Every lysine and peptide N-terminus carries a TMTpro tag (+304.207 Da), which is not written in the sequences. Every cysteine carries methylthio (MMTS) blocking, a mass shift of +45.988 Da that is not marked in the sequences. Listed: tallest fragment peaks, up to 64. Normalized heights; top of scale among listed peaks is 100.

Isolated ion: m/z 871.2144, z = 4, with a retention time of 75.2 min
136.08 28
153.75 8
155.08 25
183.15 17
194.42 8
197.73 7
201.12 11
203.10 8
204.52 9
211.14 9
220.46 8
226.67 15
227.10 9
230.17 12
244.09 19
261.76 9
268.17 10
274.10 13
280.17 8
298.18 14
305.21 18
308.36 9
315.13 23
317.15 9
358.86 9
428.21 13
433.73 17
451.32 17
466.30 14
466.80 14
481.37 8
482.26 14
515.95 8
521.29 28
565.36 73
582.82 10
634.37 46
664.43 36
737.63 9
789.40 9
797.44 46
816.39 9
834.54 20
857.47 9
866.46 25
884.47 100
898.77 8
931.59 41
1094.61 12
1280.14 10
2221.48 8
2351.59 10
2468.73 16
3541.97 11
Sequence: SELYSPLSGEVTEINEALAENPGLVNK
ID confidence: 90%
Precursor error: -5.7 ppm
Backbone bonds with an ion: 10 of 26
Source protein: Glycine cleavage system H protein, mitochondrial (GCSH, P23434)
Measured neutral mass: 3480.828 Da
Specificity: one end was not made by the enzyme
Order taken from the database: S1-E2, P6-L7, S8-N21, G23-L24
Annotation: b5 (884.47); y2 (565.36); b4 (797.44); b3 (634.37); y6 (931.59); y3 (664.43); b2 (521.29); immonium Y (136.08); internal-PG (155.08); b5-H2O (866.46); internal-NEA (315.13); y5 (834.54); internal-NE (244.09); tag ion (305.21); y1 (451.32); internal-PL-CO (183.15); internal-SPL (298.18); y6++ M+1 (466.80); y6++ (466.30); internal-SGE (274.10); internal-INEA (428.21); b7 (1094.61); internal-LS (201.12); internal-PGL (268.17); internal-PL (211.14); internal-SPL-H2O (280.17)

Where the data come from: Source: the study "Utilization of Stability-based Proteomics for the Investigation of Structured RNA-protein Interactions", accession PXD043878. This sample is of Homo sapiens origin. Sample conditions: strain: LNCaP; material: nuclear lysate. Digestion protease: trypsin. Acquisition details: instrument Orbitrap Exploris 480, fragmentation HCD.